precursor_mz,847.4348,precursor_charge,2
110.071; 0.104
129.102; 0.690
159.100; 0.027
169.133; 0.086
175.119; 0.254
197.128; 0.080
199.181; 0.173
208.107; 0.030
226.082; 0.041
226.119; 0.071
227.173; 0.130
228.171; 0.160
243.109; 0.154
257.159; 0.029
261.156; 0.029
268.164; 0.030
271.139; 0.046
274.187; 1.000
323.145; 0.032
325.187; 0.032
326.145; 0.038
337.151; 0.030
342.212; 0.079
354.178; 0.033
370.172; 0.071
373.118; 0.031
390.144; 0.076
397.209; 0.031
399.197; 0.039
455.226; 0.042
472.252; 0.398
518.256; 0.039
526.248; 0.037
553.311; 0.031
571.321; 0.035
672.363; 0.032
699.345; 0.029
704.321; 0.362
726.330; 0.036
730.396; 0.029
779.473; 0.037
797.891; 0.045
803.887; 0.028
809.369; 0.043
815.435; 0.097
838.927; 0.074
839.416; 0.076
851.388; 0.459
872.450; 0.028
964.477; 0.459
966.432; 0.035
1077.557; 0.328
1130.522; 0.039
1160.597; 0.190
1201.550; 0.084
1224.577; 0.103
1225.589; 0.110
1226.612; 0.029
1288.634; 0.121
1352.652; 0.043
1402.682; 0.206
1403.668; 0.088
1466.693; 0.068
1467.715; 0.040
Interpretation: VKNQM(+15.99)ILFGEEDVR [0.99]
Calculated mass: 1692.8505 Da; Precursor error: +2.7 ppm; Share of listed intensity explained: 59%; Protein match: Angiotensin-converting enzyme 2 (ACE2, Q9BYF1); Residues: 658-671; Precursor neutral mass: 1692.855 Da; Stretches of unproven order: Q4-M5, G9-E10, E11-D12
Identified fragments: 175.119 y1+, 199.181 int. IL-CO, 227.173 int. IL, 228.171 b2+, 243.109 int. NQ, 257.159 y2-NH3+, 274.187 y2+, 325.187 b3-NH3+, 342.212 b3+, 390.144 int. NQM(+15.99), 518.256 y4+, 553.311 b5-CH4SO+, 704.321 y6+, 730.396 b6+, 779.473 b7-CH4SO+, 797.891 y13++, 815.435 prec-CH4SO++, 838.927 prec-NH3++, 851.388 y7+, 964.477 y8+, 1077.557 y9+, 1160.597 y10-CH4SO+, 1288.634 b11-NH3+, 1352.652 y11+, 1466.693 y12+

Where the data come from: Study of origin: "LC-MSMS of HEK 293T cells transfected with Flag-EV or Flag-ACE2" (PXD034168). Organism(s): Homo sapiens. Sample details: strain: HEK293T; material: cell lysate; genotype: Flag-ACE2 overexpression; treatment: bait: Flag-ACE2; extract: anti-FLAG M2 immunoprecipitation, whole gel lane. Peptides were produced with trypsin as the protease. Instrument: Q Exactive HF; fragmentation: HCD.